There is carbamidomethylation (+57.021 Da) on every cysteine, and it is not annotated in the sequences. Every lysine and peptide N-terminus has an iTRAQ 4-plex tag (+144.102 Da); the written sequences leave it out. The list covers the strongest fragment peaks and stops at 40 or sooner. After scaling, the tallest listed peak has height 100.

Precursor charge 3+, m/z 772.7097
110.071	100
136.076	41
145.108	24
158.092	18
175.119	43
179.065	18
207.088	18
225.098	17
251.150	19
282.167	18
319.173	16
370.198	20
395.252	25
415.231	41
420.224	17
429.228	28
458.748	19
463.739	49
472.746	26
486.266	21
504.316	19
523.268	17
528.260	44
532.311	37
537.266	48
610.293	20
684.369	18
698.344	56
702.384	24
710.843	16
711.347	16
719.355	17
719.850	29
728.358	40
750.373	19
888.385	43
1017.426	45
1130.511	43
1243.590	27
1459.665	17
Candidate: HLHSTHSELLEDYYQSGR
Chance of being right: 99%
Mass error: +0.9 ppm
Share of listed intensity explained: 70%
Organism: Mus musculus
Precursor neutral mass: 2315.107 Da
Order taken from the database: S4-H6, D12-Y13, Y14-Q15, S16-G17
Interpreted peaks:
110.071	100 <imm. H>
136.076	41 <imm. Y>
145.108	24 <cleaved tag>
158.092	18 <y1-NH3>
175.119	43 <y1>
179.065	18 <none>
207.088	18 <int. HS-H2O>
225.098	17 <int. HS>
251.150	19 <int. LH>
282.167	18 <b1>
319.173	16 <y3>
370.198	20 <none>
395.252	25 <b2>
415.231	41 <none>
420.224	17 <b6-H2O(2+)>
429.228	28 <b6(2+)>
458.748	19 <none>
463.739	49 <b7-H2O(2+)>
472.746	26 <b7(2+)>
486.266	21 <none>
504.316	19 <a3>
523.268	17 <none>
528.260	44 <b8-H2O(2+)>
532.311	37 <b3>
537.266	48 <b8(2+)>
610.293	20 <y5>
684.369	18 <none>
698.344	56 <none>
702.384	24 <b5-H2O>
710.843	16 <none>
711.347	16 <none>
719.355	17 <none>
719.850	29 <none>
728.358	40 <none>
750.373	19 <none>
888.385	43 <y7>
1017.426	45 <y8>
1130.511	43 <y9>
1243.590	27 <y10>
1459.665	17 <y12>

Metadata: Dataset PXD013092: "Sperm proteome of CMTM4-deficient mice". The sample comes from Mus musculus. Conditions of this sample: material: sperm; itraq mix: Cmtm4 knockout and wild type. The digest was prepared with trypsin. The experiment used Q Exactive as its mass spectrometer.